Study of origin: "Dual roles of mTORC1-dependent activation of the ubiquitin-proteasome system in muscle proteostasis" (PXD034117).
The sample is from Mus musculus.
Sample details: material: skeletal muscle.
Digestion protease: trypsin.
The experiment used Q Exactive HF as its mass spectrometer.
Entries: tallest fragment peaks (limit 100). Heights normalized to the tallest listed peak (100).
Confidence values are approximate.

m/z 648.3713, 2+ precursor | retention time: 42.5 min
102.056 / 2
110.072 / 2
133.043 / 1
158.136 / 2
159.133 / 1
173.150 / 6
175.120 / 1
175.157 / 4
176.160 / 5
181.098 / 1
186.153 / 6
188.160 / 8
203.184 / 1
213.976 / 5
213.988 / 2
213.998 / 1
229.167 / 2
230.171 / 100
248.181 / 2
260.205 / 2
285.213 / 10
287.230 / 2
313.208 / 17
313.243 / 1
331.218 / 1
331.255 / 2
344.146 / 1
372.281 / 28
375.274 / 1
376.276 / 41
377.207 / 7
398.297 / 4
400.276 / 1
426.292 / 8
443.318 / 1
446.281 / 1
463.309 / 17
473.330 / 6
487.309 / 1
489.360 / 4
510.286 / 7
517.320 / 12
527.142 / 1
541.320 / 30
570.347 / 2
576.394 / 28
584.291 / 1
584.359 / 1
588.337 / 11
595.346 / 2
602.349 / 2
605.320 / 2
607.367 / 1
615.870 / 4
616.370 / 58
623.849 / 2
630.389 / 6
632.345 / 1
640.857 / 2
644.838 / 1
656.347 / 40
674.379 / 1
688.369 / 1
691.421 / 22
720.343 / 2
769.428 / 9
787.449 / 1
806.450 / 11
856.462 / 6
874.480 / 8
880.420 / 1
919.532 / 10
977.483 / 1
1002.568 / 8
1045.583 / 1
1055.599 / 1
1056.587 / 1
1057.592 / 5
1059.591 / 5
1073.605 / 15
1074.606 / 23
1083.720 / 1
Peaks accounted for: 376.276: y1 +K[TMT6plex], 463.309: y2 +S, 576.394: y3 +L, 691.421: y4 +D, 806.450: y5 +D, 919.532: y6 +I, 377.207: b1 +[TMT6plex]-M[Oxidation], 605.320: b3 +ID, 720.343: b4 +D, 446.281: y2-NH3, 426.292: b2-CH4SO, 541.320: b3-CH4SO, 656.347: b4-CH4SO, 769.428: b5-CH4SO, 856.462: b6-CH4SO, 616.370: prec-CH4SO++, 344.146: int(IDD), 230.171: tag ion
Likeliest peptide: [TMT6plex]-M[Oxidation]IDDLSK[TMT6plex] [99%]
Molecular formula: C50[13C]8H100N10[15N]2O18S
Calculated monoisotopic mass: 1294.7208 Da
Error: +5.6 ppm
Explained intensity: 60%
Bond coverage: 6 of 6
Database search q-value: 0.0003
Protein match: Ryanodine receptor 1 (Ryr1, E9PZQ0)
Protein positions: 3674-3680
Organism: Mus musculus
Measured neutral mass: 1294.728 Da
Order taken from the database: none